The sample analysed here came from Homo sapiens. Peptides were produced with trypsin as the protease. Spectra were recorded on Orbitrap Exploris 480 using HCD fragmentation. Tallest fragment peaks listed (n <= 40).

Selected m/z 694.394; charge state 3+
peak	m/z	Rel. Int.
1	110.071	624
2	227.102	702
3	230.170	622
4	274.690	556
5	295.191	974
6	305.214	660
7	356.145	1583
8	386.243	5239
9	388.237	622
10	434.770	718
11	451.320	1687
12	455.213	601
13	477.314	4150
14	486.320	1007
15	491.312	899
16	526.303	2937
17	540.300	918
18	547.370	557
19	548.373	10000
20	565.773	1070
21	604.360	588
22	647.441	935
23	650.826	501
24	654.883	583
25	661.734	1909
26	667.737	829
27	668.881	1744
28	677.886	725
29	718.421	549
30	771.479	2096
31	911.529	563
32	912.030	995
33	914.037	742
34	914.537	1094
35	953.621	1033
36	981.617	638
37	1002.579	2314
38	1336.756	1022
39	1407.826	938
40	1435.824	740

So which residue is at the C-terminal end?
K, lysine.

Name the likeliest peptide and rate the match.
[TMTpro]-QRLS[Phospho]PIPEEVPK[TMTpro], probability 99%

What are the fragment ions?
* 227.102 = internal PE
* 274.690 = y(2)++
* 295.191 = b(2)++
* 305.214 = cleaved tag
* 356.145 = internal PEE
* 386.243 = b(4)-H3PO4++
* 434.770 = b(5)-H3PO4++
* 451.320 = y(1)
* 455.213 = internal PEEV
* 491.312 = b(6)-H3PO4++
* 540.300 = b(6)++
* 548.373 = y(2)
* 604.360 = b(8)-H3PO4++
* 647.441 = y(3)
* 661.734 = p-H3PO4+++
* 668.881 = b(9)-H3PO4++
* 718.421 = b(10)-H3PO4++
* 771.479 = b(4)-H3PO4
* 981.617 = b(6)-H3PO4
* 1002.579 = y(6)
* 1336.756 = b(9)-H3PO4
* 1435.824 = b(10)-H3PO4

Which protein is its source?
Remodeling and spacing factor 1 (RSF1, Q96T23), residues 601 to 612.

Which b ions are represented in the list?
b2 and b6.

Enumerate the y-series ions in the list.
y1, y2, y3 and y6.